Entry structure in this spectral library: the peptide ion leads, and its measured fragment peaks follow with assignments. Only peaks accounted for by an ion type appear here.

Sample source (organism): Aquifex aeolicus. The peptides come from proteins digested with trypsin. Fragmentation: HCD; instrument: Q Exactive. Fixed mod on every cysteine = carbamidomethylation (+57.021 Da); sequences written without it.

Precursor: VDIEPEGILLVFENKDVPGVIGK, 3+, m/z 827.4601
187.107	317	a_2
199.107	84	int. EP-CO
201.123	193	int. DI-CO
204.134	179	y_2
215.102	434	b_2
215.137	149	int. IE-CO
227.102	150	int. EP
229.118	167	int. DI
243.133	302	int. IE
254.149	88	int. VPG
284.123	140	int. PEG
300.190	99	a_3
317.217	262	y_3
328.186	452	b_3
358.159	163	int. DIE
367.232	58	int. PGVI
397.207	248	int. PEGI
429.235	105	a_4
457.228	215	b_4
510.291	200	int. PEGIL
570.359	742	y_6
623.376	248	int. PEGILL
669.432	139	y_7
701.389	56	y_13(2+)
757.925	71	y_14(2+)
784.455	96	y_8
814.471	198	y_15(2+)
899.527	185	y_17(2+)
964.046	106	y_18(2+)
1004.067	81	y_19-NH3(2+)
1012.573	999	y_19(2+)
1026.599	86	y_10
1027.595	91	y_10+i
1068.088	89	y_20-H2O(2+)
1077.098	136	y_20(2+)
1155.633	123	y_11
1302.702	387	y_12
1401.772	242	y_13
1454.785	225	b_13
1514.848	144	y_14
1515.853	153	y_14+i
1627.944	119	y_15
Assignment confidence: 99%

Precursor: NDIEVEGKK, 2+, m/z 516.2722
186.124	164	int. GK
201.124	199	int. DI-CO
202.082	336	a_2
212.067	51	b_2-H2O
213.051	46	b_2-NH3
229.119	85	int. DI
230.077	704	b_2
243.135	210	int. IE
315.166	113	a_3
326.136	61	b_3-NH3
332.231	212	y_3
343.161	231	b_3
401.740	122	y_7(2+)
443.260	78	y_4-H2O
459.254	89	y_8(2+)
461.271	192	y_4
507.759	65	p-NH3(2+)
560.341	431	y_5
671.374	213	y_6-H2O
689.383	999	y_6
802.467	705	y_7
917.496	212	y_8
Assignment confidence: 99%

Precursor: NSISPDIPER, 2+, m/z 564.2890
173.129	121	int. SI-CO
174.087	201	a_2
175.119	78	y_1
184.072	86	b_2-H2O
185.056	43	b_2-NH3
185.092	21	int. SP
201.124	95	int. SI
202.082	315	b_2
213.087	47	int. PD
270.144	45	int. SIS-H2O
287.172	35	a_3
288.155	37	int. SIS
297.156	207	b_3-H2O
298.138	74	b_3-NH3
300.120	31	int. SPD
315.166	282	b_3
363.693	186	y_6(2+)
384.188	119	b_4-H2O
385.172	41	b_4-NH3
401.215	261	y_3
402.200	71	b_4
407.208	57	y_7(2+)
413.203	27	int. ISPD
497.270	20	y_4-NH3
514.299	514	y_4
612.300	22	y_5-NH3
629.325	96	y_5
726.379	712	y_6
795.405	28	y_7-H2O
813.410	999	y_7
926.493	291	y_8
1013.527	22	y_9
Assignment confidence: 99%

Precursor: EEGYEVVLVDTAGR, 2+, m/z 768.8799
193.097	190	int. GY-CO
221.093	90	int. GY
231.097	150	a_2
241.081	164	b_2-H2O
259.092	144	b_2
293.112	144	int. YE
298.103	91	b_3-H2O
316.115	84	b_3
350.136	130	int. EGY
404.225	293	y_4
449.202	57	int. GYEV
451.181	93	a_4
461.167	265	b_4-H2O
479.176	66	b_4
519.252	353	y_5
590.209	184	b_5-H2O
618.320	465	y_6
689.275	85	b_6-H2O
731.405	787	y_7
830.472	999	y_8
929.540	757	y_9
1040.569	72	y_10-H2O
1058.589	477	y_10
1278.659	253	y_12
Assignment confidence: 99%